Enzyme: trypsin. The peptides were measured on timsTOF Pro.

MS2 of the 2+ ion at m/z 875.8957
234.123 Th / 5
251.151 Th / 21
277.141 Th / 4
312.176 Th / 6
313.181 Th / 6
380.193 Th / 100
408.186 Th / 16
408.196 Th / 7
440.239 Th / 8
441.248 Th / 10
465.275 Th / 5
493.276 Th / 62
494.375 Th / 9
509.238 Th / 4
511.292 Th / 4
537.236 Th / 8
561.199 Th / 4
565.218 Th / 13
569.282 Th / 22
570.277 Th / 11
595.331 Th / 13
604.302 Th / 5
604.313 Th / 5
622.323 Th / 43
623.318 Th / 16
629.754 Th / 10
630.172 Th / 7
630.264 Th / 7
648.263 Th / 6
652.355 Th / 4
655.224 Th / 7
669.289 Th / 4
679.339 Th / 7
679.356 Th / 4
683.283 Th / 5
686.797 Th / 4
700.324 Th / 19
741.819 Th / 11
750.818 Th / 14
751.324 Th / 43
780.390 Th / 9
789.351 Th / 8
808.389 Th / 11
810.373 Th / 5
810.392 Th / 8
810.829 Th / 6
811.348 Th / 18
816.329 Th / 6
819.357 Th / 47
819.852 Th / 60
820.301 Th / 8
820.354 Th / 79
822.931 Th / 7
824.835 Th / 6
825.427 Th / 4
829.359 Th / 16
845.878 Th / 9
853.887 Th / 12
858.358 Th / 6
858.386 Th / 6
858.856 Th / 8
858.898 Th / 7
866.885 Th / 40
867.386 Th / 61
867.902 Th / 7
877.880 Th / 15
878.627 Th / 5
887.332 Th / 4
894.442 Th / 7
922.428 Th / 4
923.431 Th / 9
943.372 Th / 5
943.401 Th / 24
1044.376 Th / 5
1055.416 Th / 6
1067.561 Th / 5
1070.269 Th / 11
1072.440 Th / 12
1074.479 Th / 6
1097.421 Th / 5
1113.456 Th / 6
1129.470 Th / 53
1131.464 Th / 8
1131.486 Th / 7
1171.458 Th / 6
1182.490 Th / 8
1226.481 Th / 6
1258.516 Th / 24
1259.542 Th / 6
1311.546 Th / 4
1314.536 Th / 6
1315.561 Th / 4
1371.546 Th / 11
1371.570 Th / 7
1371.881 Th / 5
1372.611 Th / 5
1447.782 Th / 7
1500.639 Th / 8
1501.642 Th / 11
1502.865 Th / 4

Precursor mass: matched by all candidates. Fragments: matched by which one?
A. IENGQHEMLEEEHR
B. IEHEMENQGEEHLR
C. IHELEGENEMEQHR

IHELEGENEMEQHR, candidate C.

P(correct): 99%
Peak labels: b2 at 251.151 | y2 at 312.176 | b3 at 380.193 | y3 at 440.239 | b4 at 493.276 | HELE internal at 509.238 | y4 at 569.282 | b5-H2O at 604.313 | b5 at 622.323 | y10++ at 629.754 | b6 at 679.339 | y5-NH3 at 683.283 | y5 at 700.324 | y12-H2O++ at 741.819 | y12++ at 750.818 | a7 at 780.390 | b7 at 808.389 | y13-NH3++ at 810.829 | y6-H2O at 811.348 | y13++ at 819.357 | y13++ iso1 at 819.852 | y13++ iso2 at 820.354 | y6 at 829.359 | p-H2O++ at 866.885 | p-NH3++ at 867.386 | b8 at 922.428 | y7 at 943.401 | y8-NH3 at 1055.416 | y8 at 1072.440 | y9 at 1129.470 | b10 at 1182.490 | y10 at 1258.516 | b11 at 1311.546 | y11 at 1371.570 | y12 at 1500.639 | y12 iso1 at 1501.642